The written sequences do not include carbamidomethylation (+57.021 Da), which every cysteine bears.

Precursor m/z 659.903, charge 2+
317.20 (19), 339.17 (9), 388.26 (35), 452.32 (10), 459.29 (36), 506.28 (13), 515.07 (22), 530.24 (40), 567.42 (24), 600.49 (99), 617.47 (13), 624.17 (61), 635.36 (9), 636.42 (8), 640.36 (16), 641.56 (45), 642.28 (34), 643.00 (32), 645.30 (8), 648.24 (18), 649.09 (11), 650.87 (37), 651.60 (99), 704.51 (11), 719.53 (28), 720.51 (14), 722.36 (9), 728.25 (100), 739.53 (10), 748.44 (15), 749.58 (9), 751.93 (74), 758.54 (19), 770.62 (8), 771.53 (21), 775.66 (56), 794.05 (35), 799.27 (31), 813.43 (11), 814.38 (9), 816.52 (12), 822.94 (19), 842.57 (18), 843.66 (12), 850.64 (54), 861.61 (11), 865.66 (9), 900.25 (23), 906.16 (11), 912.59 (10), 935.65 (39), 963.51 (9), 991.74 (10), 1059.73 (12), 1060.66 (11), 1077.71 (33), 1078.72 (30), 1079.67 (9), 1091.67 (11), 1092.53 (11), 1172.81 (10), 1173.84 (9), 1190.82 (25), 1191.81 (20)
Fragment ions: y4 at 506.28; y5 at 635.36; y6 at 748.44; y7 at 861.61; y9 at 1077.71; y10 at 1190.82; b7 at 813.43; b8 at 912.59; b9 at 1059.73; b10 at 1172.81; p-H2O 2+ at 650.87; y6 isotope at 749.58; b10 isotope at 1173.84; y10 isotope at 1191.81
Best match: KLSELLEVFIK
Chance of being right: 99%
Other contenders: none
Elemental formula: C63H107N13O17
Share of listed intensity explained: 14%
Bond coverage: 9 of 10
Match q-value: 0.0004
Protein: eIF5Bbm (EIF5Bbp, D5LAU2)
Taxon: Chlamydomonas reinhardtii
Residues whose order the peaks leave open: S3-E4

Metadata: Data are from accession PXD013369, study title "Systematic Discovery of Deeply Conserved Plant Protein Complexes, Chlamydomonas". The sample comes from Chlamydomonas reinhardtii. Experimental condition: run type: fraction series; strain: UTEX 2337 (cell wall-less); material: whole cells; extract: nuclear extract (CelLytic PN kit); method: size exclusion fractionation (BioSep-SEC-s4000), Orbitrap Fusion; fraction: 27. Peptides were generated by digestion with trypsin. MS2 resolution: low (0.5 m/z tolerance).